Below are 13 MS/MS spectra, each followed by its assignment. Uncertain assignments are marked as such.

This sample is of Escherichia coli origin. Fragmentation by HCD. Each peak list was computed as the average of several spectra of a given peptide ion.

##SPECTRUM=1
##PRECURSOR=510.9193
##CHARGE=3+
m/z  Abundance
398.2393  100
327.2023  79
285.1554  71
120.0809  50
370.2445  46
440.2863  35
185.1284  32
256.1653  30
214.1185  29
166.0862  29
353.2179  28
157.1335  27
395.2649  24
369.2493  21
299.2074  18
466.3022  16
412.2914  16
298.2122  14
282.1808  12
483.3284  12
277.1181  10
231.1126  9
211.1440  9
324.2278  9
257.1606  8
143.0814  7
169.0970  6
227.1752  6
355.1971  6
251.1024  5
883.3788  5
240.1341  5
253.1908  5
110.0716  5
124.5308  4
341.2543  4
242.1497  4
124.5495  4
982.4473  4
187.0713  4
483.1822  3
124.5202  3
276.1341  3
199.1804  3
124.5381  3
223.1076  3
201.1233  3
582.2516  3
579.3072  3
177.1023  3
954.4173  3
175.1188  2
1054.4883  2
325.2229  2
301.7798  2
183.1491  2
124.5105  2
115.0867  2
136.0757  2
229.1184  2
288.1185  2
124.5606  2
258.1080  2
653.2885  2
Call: LAGETLSEHEVAQF (0.60)
Peak identities:
120.0809	F immonium
185.1284	b2
166.0862	y1
157.1335	a2
277.1181	y2-NH3
110.0716	H immonium
242.1497	b3
276.1341	y2-H2O

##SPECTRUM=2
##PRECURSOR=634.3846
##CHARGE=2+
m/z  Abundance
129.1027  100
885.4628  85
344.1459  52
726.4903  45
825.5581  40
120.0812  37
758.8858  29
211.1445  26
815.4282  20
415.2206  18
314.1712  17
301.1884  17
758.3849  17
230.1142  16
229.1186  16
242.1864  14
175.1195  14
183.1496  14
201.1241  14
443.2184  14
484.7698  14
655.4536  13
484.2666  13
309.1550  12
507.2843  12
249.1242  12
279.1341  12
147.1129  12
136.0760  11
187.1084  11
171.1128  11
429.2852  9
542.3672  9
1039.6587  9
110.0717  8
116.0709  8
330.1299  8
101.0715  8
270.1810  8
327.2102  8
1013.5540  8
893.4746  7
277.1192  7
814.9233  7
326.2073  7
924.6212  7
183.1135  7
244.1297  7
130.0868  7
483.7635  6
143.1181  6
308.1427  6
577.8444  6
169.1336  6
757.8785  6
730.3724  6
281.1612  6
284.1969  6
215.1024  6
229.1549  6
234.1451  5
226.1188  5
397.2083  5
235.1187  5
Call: LDDVVALIKGPK (0.99)
Elemental formula: C58H102N14O17; Explained intensity: 44%; Protein: Tail-specific protease (prc, P23865); Protein's organism: Escherichia coli; Residues the ladder does not order: G10-P11
Peak identities:
129.1027	y1-H2O
344.1459	b3
726.4903	y7
825.5581	y8
415.2206	a4
314.1712	internal DVV
301.1884	y3
229.1186	b2
201.1241	a2
443.2184	b4
655.4536	y6
147.1129	y1
429.2852	y4
542.3672	y5
1039.6587	y10
330.1299	internal DDV
270.1810	internal VVA
924.6212	y9
130.0868	y1-NH3
577.8444	y11²⁺
284.1969	internal VAL

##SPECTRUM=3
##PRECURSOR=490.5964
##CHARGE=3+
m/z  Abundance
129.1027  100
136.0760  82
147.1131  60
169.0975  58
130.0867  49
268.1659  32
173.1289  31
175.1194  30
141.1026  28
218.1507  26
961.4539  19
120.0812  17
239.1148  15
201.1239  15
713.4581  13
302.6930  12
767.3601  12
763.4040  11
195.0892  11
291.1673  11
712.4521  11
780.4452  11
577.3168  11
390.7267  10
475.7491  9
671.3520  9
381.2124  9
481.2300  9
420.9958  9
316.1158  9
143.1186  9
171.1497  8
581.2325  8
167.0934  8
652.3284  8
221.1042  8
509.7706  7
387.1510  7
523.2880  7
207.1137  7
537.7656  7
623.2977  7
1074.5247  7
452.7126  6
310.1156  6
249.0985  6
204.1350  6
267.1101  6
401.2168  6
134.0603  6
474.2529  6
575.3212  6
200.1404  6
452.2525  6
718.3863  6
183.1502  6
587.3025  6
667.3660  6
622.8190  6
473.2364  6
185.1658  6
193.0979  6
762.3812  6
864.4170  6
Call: KPAVLGHDEAAYAK (0.99)
Elemental formula: C66H104N18O20; Explained intensity: 52%; Residues the ladder does not order: L5-G6
Peak identities:
129.1027	y1-H2O
136.0760	Y immonium
147.1131	y1
130.0867	y1-NH3
268.1659	internal PAV
218.1507	y2
201.1239	y2-NH3
767.3601	y7
671.3520	y13²⁺
381.2124	y3
316.1158	internal DEA
652.3284	y6
509.7706	b10²⁺
387.1510	internal DEAA
523.2880	y5
537.7656	y10²⁺
1074.5247	y10
452.7126	y8²⁺
310.1156	internal GHD
401.2168	b8-NH3²⁺
474.2529	b9²⁺
200.1404	y2-H2O
452.2525	y4
587.3025	y11²⁺
622.8190	y12²⁺

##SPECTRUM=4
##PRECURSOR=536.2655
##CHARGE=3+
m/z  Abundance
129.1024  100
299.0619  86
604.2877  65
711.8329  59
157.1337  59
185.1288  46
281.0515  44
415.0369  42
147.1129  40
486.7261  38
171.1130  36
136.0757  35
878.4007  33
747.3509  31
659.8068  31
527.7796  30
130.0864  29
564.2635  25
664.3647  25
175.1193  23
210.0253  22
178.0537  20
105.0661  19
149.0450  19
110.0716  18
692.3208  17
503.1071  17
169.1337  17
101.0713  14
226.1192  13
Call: LASQGSGKWQSSGGEK (0.90)
Elemental formula: C67H107N21O25; Explained intensity: 52%; Protein: Biosynthetic arginine decarboxylase (speA, P21170); Protein's organism: Escherichia coli; Residues the ladder does not order: S3-Q4, G5-K8, S11-E15
Peak identities:
129.1024	y1-H2O
604.2877	y12²⁺
711.8329	y14²⁺
157.1337	a2
185.1288	b2
147.1129	y1
878.4007	y8
747.3509	y15²⁺
659.8068	y13-NH3²⁺
130.0864	y1-NH3
564.2635	y6
692.3208	y7
101.0713	Q immonium

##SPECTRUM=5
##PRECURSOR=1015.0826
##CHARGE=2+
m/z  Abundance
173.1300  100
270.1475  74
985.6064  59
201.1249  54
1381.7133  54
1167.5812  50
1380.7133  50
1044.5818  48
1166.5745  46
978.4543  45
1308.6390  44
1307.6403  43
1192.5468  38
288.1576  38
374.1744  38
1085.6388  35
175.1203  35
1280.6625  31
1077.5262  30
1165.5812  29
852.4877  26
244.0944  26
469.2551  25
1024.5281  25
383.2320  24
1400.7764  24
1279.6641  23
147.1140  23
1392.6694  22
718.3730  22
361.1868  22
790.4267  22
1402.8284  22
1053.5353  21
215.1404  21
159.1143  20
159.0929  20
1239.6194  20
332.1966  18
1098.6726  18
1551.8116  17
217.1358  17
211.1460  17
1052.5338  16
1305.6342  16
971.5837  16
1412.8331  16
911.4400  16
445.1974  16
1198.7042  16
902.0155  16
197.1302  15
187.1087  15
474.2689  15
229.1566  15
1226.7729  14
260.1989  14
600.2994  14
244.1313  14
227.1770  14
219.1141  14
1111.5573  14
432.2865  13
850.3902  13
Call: LLDQFADKIPTELLTALK (0.90)
Elemental formula: C94H157N21O28; Explained intensity: 15%; Residues the ladder does not order: D3-F5, A6-D7, P10-L14, T15-A16
Peak identities:
985.6064	y9
1044.5818	b9
147.1140	y1
790.4267	b14-H2O²⁺
1098.6726	y10
1412.8331	y13
902.0155	y16²⁺
1226.7729	y11
260.1989	y2
600.2994	b5-NH3
227.1770	b2
432.2865	y4

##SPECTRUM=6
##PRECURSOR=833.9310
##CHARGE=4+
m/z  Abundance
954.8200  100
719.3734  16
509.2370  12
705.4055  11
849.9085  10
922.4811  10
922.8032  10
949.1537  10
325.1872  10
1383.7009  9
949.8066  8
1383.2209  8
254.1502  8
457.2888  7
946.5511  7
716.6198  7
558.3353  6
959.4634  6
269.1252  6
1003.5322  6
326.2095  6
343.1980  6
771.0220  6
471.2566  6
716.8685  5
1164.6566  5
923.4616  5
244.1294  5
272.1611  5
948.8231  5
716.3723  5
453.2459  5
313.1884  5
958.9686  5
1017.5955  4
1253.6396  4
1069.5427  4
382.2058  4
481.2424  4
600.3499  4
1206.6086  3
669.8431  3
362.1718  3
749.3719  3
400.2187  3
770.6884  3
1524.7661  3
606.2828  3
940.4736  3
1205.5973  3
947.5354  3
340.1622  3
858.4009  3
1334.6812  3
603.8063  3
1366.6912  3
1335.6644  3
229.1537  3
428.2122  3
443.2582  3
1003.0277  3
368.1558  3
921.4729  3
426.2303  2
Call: LAQSAPPYGNTIDRQPVSASDFALQFTPGKR (0.99)
Elemental formula: C148H230N42O46; Explained intensity: 57%; Residues the ladder does not order: L1-Q3, Y8-D13, R14-V17, S20-D21, L24-Q25, P28-R31
Peak identities:
954.8200	y26³⁺
719.3734	y13²⁺
705.4055	y6
922.4811	y25³⁺
922.8032	y25³⁺ iso1
325.1872	internal QPV
1383.7009	y25²⁺ iso1
1383.2209	y25²⁺
457.2888	y4
946.5511	y8
558.3353	y5
1003.5322	y18²⁺ iso1
471.2566	b5
1164.6566	y10
453.2459	b5-H2O
313.1884	b3
1017.5955	y9
382.2058	b4-H2O
400.2187	b4
1524.7661	y14
1334.6812	y24²⁺
1366.6912	y12
229.1537	y4²⁺
443.2582	a5
1003.0277	y18²⁺

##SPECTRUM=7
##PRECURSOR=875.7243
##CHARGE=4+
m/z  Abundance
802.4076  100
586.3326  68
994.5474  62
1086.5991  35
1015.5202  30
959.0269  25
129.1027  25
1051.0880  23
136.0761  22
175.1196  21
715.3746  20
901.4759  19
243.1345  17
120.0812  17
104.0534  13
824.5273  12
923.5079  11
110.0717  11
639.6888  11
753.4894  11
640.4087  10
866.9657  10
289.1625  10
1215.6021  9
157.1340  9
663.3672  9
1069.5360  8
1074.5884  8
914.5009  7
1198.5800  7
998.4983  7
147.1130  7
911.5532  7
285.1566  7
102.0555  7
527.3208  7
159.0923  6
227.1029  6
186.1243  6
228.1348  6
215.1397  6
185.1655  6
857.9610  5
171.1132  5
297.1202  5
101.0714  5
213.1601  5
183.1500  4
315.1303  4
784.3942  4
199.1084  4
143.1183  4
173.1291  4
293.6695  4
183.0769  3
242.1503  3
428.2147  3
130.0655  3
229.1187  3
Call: KVAEVILASPDNAIHSSIAALALEANVSEPTVNR (0.99)
Elemental formula: C152H255N43O51; Explained intensity: 82%; Residues the ladder does not order: K1-V5, P10-S17, E24-A25, P30-V32
Peak identities:
802.4076	y7
586.3326	y5
994.5474	b20²⁺
1086.5991	b22²⁺
1015.5202	y9
959.0269	b19²⁺
1051.0880	b21²⁺
175.1196	y1
715.3746	y6
901.4759	y8
243.1345	internal LE
824.5273	b8
923.5079	b18²⁺
110.0717	H immonium
639.6888	b19³⁺
753.4894	b7
640.4087	b6
866.9657	b17²⁺
289.1625	y2
1215.6021	y11
663.3672	b20³⁺
1069.5360	y10-NH3
914.5009	b18-H2O²⁺
1198.5800	y11-NH3
998.4983	y9-NH3
911.5532	b9
285.1566	y5-NH3²⁺
102.0555	E immonium
527.3208	b5
227.1029	internal EP
215.1397	internal LE-CO
185.1655	internal VI-CO
857.9610	b17-H2O²⁺
171.1132	internal VA
297.1202	internal EAN-H2O
213.1601	internal VI
315.1303	internal EAN
784.3942	y7-H2O
199.1084	internal PT
143.1183	internal VA-CO
293.6695	y5²⁺
428.2147	internal LEAN
229.1187	internal EV

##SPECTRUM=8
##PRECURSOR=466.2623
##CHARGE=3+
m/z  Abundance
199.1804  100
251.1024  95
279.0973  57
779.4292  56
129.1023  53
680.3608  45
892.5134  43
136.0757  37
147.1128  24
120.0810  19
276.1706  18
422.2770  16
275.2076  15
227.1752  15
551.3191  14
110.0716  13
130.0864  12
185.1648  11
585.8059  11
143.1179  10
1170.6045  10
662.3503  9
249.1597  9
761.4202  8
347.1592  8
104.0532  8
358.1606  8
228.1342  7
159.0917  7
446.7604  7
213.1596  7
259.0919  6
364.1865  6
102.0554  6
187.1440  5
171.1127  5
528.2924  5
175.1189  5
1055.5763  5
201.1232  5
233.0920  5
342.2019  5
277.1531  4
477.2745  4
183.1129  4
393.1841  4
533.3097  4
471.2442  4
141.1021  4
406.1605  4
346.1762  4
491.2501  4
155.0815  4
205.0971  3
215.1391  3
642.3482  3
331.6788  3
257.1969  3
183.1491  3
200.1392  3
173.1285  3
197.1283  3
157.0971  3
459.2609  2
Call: LIN[Deamidated]YLVEEFKK (0.99)
Elemental formula: C67H105N13O19; Explained intensity: 85%; Protein: Chaperone protein DnaK (dnaK, P0A6Y8); Protein's organism: Escherichia coli; Residues the ladder does not order: none
Peak identities:
199.1804	a2
251.1024	internal N[Deamidated]Y-CO
279.0973	internal N[Deamidated]Y
779.4292	y6
129.1023	y1-H2O
680.3608	y5
892.5134	y7
136.0757	Y immonium
147.1128	y1
120.0810	F immonium
276.1706	internal FK
422.2770	y3
275.2076	y2
227.1752	b2
551.3191	y4
130.0864	y1-NH3
185.1648	internal LV-CO
585.8059	y9²⁺
1170.6045	y9
662.3503	y5-H2O
249.1597	internal YL-CO
761.4202	y6-H2O
358.1606	internal VEE
446.7604	y7²⁺
213.1596	internal LV
259.0919	internal EE
102.0554	E immonium
528.2924	y8²⁺
1055.5763	y8
342.2019	b3
277.1531	internal YL
533.3097	y4-H2O
471.2442	internal LVEE
406.1605	internal EEF
491.2501	internal N[Deamidated]YLV
642.3482	y10²⁺
331.6788	y5-H2O²⁺
257.1969	y2-H2O

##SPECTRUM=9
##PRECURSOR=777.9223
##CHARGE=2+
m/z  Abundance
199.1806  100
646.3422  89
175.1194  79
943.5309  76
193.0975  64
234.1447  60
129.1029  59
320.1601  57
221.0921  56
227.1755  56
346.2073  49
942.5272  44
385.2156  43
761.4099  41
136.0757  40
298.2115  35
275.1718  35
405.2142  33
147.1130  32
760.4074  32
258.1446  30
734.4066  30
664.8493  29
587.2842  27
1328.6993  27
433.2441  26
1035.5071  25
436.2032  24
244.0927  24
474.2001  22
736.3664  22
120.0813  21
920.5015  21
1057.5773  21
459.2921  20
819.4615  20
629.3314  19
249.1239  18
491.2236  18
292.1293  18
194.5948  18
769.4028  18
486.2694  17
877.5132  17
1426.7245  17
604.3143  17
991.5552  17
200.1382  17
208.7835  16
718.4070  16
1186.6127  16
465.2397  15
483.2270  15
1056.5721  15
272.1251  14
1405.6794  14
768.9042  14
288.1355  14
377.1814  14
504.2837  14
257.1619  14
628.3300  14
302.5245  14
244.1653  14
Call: LIAAEN[Deamidated]PAKPLSDSK (0.99)
Elemental formula: C68H115N17O24; Explained intensity: 37%; Protein: RNA polymerase sigma-54 factor (rpoN, P24255); Protein's organism: Escherichia coli; Residues the ladder does not order: P7-K9, P10-L11, S12-D13
Peak identities:
199.1806	a2
646.3422	y6
234.1447	y2
129.1029	y1-H2O
227.1755	b2
942.5272	y9
385.2156	internal IAAE
298.2115	b3
147.1130	y1
664.8493	y13²⁺
1328.6993	y13
436.2032	y4
1057.5773	y10
629.3314	y12²⁺
769.4028	p-NH3²⁺
1186.6127	y11
272.1251	internal AAE
768.9042	p-H2O²⁺
628.3300	y6-H2O

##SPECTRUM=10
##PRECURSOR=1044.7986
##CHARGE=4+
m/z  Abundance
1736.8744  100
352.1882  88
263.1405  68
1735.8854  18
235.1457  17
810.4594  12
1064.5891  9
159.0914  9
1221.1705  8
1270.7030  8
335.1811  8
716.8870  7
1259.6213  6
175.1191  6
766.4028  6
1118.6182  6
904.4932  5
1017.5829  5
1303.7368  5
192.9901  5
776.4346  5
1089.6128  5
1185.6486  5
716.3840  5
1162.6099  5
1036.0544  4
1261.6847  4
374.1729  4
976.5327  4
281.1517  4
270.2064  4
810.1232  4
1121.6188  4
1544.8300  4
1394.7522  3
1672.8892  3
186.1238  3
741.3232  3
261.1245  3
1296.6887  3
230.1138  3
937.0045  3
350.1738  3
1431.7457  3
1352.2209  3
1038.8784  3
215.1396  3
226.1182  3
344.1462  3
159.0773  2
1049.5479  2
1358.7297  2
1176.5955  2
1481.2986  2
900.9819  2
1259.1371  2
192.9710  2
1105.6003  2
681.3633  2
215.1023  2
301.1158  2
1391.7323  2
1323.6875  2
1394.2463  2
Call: KGYINSLGALTGGQALQQAKAGIEAVYLSGWQVAADANLAAS (0.90)
Elemental formula: C185H295N51O59; Explained intensity: 24%; Protein: Isocitrate lyase (aceA, P0A9G6); Protein's organism: Escherichia coli; Residues the ladder does not order: K1-G2, Y3-L7, G8-A9, G12-A15, A19-A21, I23-E24, L28-W31, Q32-S42
Peak identities:
1735.8854	y17
1064.5891	b22²⁺
159.0914	W immonium
1221.1705	b25²⁺
1270.7030	b26²⁺
716.8870	b15²⁺ iso1
1118.6182	b11
904.4932	b9
1017.5829	b10
776.4346	b7
1185.6486	b24²⁺
716.3840	b15²⁺
1036.0544	b21²⁺
1261.6847	b26-H2O²⁺
1544.8300	b16
1672.8892	b17
186.1238	b2
230.1138	y3-H2O
1431.7457	b15
1352.2209	b27²⁺
159.0773	y2-H2O
1049.5479	b31³⁺
1176.5955	b24-H2O²⁺
900.9819	b18²⁺
301.1158	internal DAN

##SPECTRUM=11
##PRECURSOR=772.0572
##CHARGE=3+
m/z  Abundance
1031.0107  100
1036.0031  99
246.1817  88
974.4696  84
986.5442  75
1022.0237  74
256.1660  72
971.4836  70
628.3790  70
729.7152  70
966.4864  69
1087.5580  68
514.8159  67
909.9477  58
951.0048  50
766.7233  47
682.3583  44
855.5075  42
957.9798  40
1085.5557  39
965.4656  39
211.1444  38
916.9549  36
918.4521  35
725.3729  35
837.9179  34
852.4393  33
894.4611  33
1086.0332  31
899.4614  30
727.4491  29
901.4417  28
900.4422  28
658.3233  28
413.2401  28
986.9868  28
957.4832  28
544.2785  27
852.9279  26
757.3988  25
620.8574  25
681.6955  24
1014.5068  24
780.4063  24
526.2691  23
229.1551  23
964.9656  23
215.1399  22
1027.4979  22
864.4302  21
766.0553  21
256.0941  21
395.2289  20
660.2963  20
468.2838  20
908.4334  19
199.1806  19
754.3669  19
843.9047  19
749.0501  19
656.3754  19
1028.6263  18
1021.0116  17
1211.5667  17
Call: KLMTEFNYN[Deamidated]SVMQVPRVEK (0.75); else KLMTEFN[Deamidated]YNSVMQVPRVEK (0.10)
Protein: Large ribosomal subunit protein uL5 (rplE, P62399); Protein's organism: Escherichia coli
Peak identities (best match):
986.5442	y8
971.4836	y16²⁺
628.3790	y5
855.5075	y7
727.4491	y6
1027.4979	b8
864.4302	b7
766.0553	p-H2O³⁺
843.9047	b14²⁺

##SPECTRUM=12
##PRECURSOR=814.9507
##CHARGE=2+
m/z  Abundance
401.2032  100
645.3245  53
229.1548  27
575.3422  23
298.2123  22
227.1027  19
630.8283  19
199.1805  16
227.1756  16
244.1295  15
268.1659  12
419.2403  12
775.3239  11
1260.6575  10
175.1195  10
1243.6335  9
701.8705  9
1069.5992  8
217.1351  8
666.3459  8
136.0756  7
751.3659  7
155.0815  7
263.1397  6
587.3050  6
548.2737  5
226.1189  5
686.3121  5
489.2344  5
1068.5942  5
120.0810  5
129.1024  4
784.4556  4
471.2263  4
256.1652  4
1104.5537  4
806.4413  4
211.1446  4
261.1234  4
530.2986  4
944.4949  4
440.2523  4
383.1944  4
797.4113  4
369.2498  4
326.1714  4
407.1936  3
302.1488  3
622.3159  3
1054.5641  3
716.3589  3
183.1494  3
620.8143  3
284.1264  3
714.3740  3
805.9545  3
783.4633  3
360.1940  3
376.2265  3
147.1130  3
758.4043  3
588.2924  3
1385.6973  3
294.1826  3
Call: LIAAPMAGITDRPFR (0.99)
Elemental formula: C73H121N21O19S; Explained intensity: 32%; Protein: tRNA-dihydrouridine synthase B (dusB, P0ABT5); Protein's organism: Escherichia coli; Residues the ladder does not order: P5-D11, P13-F14
Peak identities:
575.3422	y4
298.2123	b3
630.8283	y11²⁺
199.1805	a2
227.1756	b2
419.2403	y3
1260.6575	y11
175.1195	y1
1243.6335	y11-NH3
701.8705	y13²⁺
666.3459	y12²⁺
120.0810	F immonium
256.1652	internal IAA
806.4413	p-NH3²⁺
944.4949	y8-NH3
369.2498	b4
622.3159	y11-NH3²⁺
1054.5641	b11
805.9545	p-H2O²⁺
758.4043	y14²⁺
1385.6973	y13-NH3

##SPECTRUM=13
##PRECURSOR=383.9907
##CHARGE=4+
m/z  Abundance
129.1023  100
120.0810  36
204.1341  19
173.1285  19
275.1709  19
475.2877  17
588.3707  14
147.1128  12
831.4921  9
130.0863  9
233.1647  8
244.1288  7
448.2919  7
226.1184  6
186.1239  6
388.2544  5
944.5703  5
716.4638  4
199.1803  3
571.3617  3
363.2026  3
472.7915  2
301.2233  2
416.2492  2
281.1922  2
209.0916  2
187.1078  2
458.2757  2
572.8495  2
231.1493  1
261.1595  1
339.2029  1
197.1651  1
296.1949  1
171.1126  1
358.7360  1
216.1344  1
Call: LFKSIIDKLSLAGK (0.99)
Elemental formula: C72H125N17O19; Explained intensity: 86%; Protein: Bacterial non-heme ferritin (ftnA, P0A998); Protein's organism: Escherichia coli; Residues the ladder does not order: L1-F2, S4-I5
Peak identities:
129.1023	y1-H2O
120.0810	F immonium
204.1341	y2
275.1709	y3
475.2877	y5
588.3707	y6
147.1128	y1
831.4921	y8
130.0863	y1-NH3
233.1647	a2
244.1288	internal DK
186.1239	b3-H2O²⁺
388.2544	y4
944.5703	y9
716.4638	y7
571.3617	b5-H2O
363.2026	internal FKS
472.7915	y9²⁺
416.2492	y8²⁺
187.1078	y2-NH3
458.2757	b4-H2O
572.8495	y11²⁺
261.1595	b2
358.7360	y7²⁺
216.1344	internal KS